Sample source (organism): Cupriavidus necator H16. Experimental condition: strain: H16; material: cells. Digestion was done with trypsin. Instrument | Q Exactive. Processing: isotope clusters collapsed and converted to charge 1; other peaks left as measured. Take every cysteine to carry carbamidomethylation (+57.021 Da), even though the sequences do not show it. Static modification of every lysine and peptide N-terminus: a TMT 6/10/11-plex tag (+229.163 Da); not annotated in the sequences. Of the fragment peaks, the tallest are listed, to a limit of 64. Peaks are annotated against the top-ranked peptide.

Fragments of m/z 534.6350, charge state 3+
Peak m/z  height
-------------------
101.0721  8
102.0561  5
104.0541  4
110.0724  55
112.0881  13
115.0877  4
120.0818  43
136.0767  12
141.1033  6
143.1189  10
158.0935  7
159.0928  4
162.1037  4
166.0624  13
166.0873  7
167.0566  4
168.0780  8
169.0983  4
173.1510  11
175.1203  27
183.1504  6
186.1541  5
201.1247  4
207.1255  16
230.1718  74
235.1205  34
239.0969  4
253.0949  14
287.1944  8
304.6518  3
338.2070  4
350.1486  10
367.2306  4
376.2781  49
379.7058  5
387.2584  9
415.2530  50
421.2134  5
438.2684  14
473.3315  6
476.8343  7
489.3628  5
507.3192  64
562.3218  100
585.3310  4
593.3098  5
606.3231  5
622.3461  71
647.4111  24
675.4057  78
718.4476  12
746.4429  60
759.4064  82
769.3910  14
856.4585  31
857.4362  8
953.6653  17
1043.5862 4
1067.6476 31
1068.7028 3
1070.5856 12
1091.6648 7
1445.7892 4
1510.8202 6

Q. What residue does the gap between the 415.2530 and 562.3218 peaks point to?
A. It works out to 147.0688, which fits phenylalanine (F) (residue mass 147.0684).

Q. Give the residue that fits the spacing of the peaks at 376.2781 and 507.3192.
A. The step is 131.0411; methionine (M) has residue mass 131.0405 and matches it.

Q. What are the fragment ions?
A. {"imm. Q": 101.0721, "imm. M": 104.0541, "imm. H": 110.0724, "imm. F": 120.0818, "int(AP-CO)": 141.1033, "int(AP)": 169.0983, "int(PH-CO)": 207.1255, "whole tag": 230.1718, "int(PH)": 235.1205, "int(HD)": 253.0949, "b1+": 287.1944, "int(PHD)": 350.1486, "y1+": 376.2781, "a2+": 387.2584, "b2+": 415.2530, "y2+": 507.3192, "b3+": 562.3218, "y3+": 622.3461, "a4+": 647.4111, "b4+": 675.4057, "a5+": 718.4476, "b5+": 746.4429, "y4+": 759.4064, "y5+": 856.4585}

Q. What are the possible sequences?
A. GQFLAPHDMK - 99%

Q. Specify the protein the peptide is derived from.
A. 2-dehydro-3-deoxyphosphooctonate aldolase (kdsA, Q0KCE4), residues 135 to 144.

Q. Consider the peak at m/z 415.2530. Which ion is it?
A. m/z 415.2530 is due to b2+, that is, the first 2 residues (GQ), charge 1+.